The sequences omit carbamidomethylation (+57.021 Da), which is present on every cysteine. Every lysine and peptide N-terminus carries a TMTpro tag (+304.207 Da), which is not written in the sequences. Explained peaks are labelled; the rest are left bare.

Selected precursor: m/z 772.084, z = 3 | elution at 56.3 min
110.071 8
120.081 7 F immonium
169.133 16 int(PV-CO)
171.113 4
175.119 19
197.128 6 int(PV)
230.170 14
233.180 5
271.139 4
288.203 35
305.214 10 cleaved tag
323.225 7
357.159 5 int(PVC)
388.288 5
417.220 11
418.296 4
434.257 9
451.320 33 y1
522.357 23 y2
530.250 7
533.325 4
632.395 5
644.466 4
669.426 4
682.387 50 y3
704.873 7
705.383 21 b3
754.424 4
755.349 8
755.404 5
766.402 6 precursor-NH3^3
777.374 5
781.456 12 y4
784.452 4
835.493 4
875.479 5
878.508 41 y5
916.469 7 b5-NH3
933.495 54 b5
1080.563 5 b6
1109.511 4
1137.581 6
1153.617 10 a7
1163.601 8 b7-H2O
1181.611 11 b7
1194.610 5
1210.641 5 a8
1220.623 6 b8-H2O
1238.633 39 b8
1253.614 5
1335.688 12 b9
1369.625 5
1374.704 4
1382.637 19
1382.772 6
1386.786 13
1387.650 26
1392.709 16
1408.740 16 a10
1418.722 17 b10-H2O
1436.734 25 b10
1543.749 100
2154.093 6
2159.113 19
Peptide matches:
- REDIDFTGPTPVCAK 0.99
Molecular formula: C89[13C]14H166N22[15N]4O31S
Monoisotopic mass: 2313.2284 Da
Intensity explained: 51%

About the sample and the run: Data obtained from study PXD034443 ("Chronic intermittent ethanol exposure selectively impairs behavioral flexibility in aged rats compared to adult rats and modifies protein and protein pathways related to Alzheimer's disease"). Derived from Rattus norvegicus. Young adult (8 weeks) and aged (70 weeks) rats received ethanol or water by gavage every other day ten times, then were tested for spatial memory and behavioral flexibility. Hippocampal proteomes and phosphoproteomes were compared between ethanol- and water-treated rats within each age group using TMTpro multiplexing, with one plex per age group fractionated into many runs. Sample conditions: material: hippocampus; time: young adult (8 weeks old at start); tmt mix: ethanol gavage and water gavage rats; fraction: 22. The protein sample was treated with trypsin for digestion. Spectra were acquired on Q Exactive HF.